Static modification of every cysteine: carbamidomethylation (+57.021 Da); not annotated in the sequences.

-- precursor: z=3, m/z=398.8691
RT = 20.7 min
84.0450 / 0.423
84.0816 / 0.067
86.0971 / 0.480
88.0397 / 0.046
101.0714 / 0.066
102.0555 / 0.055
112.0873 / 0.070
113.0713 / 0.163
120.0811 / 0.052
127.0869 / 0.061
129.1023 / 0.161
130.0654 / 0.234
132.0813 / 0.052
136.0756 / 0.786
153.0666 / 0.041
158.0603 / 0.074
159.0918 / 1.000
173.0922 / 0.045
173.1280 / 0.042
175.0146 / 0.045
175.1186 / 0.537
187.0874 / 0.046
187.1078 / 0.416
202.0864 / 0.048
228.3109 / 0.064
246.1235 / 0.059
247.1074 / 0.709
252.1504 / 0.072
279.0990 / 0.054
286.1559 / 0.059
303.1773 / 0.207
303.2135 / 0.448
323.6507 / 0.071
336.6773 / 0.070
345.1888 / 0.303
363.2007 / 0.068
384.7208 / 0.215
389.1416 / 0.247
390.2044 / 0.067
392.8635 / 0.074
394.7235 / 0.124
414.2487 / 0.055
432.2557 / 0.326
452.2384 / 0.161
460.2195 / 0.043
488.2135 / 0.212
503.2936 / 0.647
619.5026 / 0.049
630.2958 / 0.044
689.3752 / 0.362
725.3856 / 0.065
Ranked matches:
- QYDVWAEKR: 99%
Mods: none
Elemental formula: C54H79N15O16
Theoretical neutral mass: 1193.5829 Da
Mass error: +2.1 ppm
Share of listed intensity explained: 63%
Backbone bonds with an ion: 7 of 8
Source protein: Uncharacterized protein (CCNA_00111, A0A0H3C3T1)
Taxon: Caulobacter vibrioides
Measured neutral mass: 1193.585 Da
Stretches of unproven order: Q1-Y2
Fragment assignments: immonium E-18 (84.05); immonium K-17 (84.08); immonium D (88.04); a1 (101.07); immonium E (102.06); immonium R-17 (112.09); immonium Y (136.08); immonium W (159.09); y1 (175.12); y4^2+ (252.15); int YD (279.10); int VW (286.16); y2 (303.21); y5-17^2+ (336.68); y5^2+ (345.19); b3-18 (389.14); precursor-18^3+ (392.86); y6^2+ (394.72); y3-18 (414.25); y3 (432.26); y7^2+ (452.24); b4-18 (488.21); y4 (503.29); y5 (689.38)

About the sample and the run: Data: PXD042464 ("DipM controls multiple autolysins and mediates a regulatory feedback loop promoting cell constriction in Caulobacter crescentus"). The sample material stems from Caulobacter vibrioides. The sample: strain: NA1000 derivative; material: cells; extract: anti-FLAG co-immunoprecipitation after formaldehyde crosslinking. Digest: trypsin. How were the spectra acquired? On Q Exactive Plus, using HCD.